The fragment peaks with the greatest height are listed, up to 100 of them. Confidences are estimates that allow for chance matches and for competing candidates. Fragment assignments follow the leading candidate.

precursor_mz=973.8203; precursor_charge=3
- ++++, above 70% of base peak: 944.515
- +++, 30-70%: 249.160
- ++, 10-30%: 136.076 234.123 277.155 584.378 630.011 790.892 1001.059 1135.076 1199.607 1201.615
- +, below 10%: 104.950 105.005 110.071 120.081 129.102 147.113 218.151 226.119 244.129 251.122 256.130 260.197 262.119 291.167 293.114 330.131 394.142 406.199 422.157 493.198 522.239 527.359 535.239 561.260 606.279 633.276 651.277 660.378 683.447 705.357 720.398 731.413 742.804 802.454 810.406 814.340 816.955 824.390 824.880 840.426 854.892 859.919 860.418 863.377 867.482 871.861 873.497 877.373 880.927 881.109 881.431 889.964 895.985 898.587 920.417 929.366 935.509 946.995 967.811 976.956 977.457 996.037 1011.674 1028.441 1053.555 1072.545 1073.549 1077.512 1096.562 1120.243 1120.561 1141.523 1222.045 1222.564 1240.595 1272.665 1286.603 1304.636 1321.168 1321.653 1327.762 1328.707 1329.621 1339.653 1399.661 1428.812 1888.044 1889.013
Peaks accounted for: 147.113 (y1), 291.167 (y3), 660.378 (y7), 731.413 (y8), 802.454 (y9), 944.515 (y11), 1073.549 (y12), 1201.615 (y14), 1272.665 (y15), 705.357 (y16^2+), 790.892 (y19^2+), 840.426 (y20^2+), 889.964 (y21^2+), 996.037 (y23^2+), 1053.555 (y24^2+), 1135.076 (y25^2+), 1199.607 (y26^2+), 1321.168 (y28^2+), 881.109 (y28^3+), 394.142 (b3), 522.239 (b4), 651.277 (b5), 814.340 (b6), 929.366 (b7), 1028.441 (b8), 1141.523 (b9), 1240.595 (b10), 1339.653 (b11), 824.390 (b15^2+), 859.919 (b16^2+), 129.102 (y1-H2O), 881.431 (y21-NH3^2+), 633.276 (b5-H2O), 1222.564 (b10-H2O), 1321.653 (b11-H2O), 251.122 (a2), 967.811 (prec-H2O^3+), 244.129 (int. DK), 293.114 (int. EY), 110.071 (immonium H), 120.081 (immonium F), 136.076 (immonium Y), 860.418 (b16^2+ isotope)
Call: MFDKEYDVIVVGGGHAGAEAAAAAANLGSK (prob. 99%)
PTMs: none
Chemical formula: C127H199N35O42S
Monoisotopic mass: 2918.4233 Da
Precursor mass error: +5.4 ppm
Matched intensity: 51%
Bonds covered: 20 of 29
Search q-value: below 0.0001
Species: Cellulophaga lytica
Residues whose order the peaks leave open: M1-F2, G17-A18, A24-L27, G28-S29

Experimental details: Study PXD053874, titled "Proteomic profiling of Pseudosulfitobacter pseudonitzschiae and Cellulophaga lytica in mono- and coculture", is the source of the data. The study covers Cellulophaga lytica and Pseudosulfitobacter pseudonitzschiae. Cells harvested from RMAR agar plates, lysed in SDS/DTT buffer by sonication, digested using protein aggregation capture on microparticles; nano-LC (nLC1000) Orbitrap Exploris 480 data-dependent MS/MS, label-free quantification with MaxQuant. Sample conditions: material: cells from agar colonies; medium: RMAR agar (1.2% agar). The digestion used trypsin. The fragmentation method was HCD, and the measurements were made on Orbitrap Exploris 480.